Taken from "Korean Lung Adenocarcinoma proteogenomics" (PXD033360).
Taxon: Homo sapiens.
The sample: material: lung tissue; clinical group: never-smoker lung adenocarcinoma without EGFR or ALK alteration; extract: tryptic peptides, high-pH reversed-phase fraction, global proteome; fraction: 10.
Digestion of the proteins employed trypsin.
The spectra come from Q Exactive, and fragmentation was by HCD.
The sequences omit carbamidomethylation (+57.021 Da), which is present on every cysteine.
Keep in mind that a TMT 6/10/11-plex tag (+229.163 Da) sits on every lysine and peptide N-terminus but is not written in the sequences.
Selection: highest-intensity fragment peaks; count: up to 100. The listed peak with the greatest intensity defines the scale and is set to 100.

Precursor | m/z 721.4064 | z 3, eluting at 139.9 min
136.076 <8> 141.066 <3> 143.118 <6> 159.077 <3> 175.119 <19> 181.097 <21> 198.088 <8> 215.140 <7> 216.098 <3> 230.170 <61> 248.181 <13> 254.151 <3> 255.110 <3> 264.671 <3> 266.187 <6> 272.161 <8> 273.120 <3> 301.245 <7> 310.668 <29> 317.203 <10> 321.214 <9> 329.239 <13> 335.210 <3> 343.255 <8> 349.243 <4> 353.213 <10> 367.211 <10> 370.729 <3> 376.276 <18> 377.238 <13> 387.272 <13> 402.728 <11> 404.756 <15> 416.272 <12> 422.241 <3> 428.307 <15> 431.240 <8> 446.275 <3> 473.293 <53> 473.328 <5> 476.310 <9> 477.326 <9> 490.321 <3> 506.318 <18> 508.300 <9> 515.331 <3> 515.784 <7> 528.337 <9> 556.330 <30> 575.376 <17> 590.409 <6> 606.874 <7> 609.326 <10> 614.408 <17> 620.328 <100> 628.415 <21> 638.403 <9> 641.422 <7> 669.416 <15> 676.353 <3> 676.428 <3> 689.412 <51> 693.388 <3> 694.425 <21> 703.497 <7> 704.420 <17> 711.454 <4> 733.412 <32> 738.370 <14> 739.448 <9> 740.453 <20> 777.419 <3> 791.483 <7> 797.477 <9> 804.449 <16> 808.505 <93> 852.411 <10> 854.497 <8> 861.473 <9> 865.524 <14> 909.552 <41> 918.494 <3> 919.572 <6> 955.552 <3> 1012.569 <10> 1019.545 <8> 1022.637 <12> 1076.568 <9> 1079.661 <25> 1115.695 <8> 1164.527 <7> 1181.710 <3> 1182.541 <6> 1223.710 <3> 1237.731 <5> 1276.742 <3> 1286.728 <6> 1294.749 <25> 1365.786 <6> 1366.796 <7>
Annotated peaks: y1 +R = 175.119; y3 +VI = 387.272; y4 +Q = 515.331; y5 +L = 628.415; b1 +S = 317.203; b2 +V = 416.272; b3 +G = 473.293; b4 +M(ox) = 620.328; b5 +I = 733.412; b6 +A = 804.449; b7 +G = 861.473; b8 +G = 918.494; b9 +T = 1019.545; b10 +G = 1076.568; y6-64 = 711.454; y7-64 = 808.505; y8-64 = 909.552; y9-64 = 1022.637; y10-64 = 1079.661; y12-64 = 1237.731; y13-64 = 1294.749; y14-64 = 1365.786; b4-64 = 556.330; b5-64 = 669.416; b6-64 = 740.453; b7-64 = 797.477; b8-64 = 854.497; b10-64 = 1012.569; int GGT-18 = 198.088; int GGT = 216.098; int TGI-18 = 254.151; int TGI = 272.161; int GGTG = 273.120; whole tag = 230.170; y14-64 iso1 = 1366.796
Proposed peptide: SVGM(ox)IAGGTGITPM(ox)LQVIR
Confidence: 90%
Also possible: none
PTMs: oxidation on M4 and oxidation on M14; Formula: C90[13C]4H165N24[15N]O28S2; Calculated mass: 2161.1802 Da; Intensity explained: 54%; Bonds covered: 14 of 18; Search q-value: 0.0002; Source protein: NADH-cytochrome b5 reductase 3 (CYB5R3, P00387); Location: 174-192; Organism: Homo sapiens; Observed mass: 2161.197 Da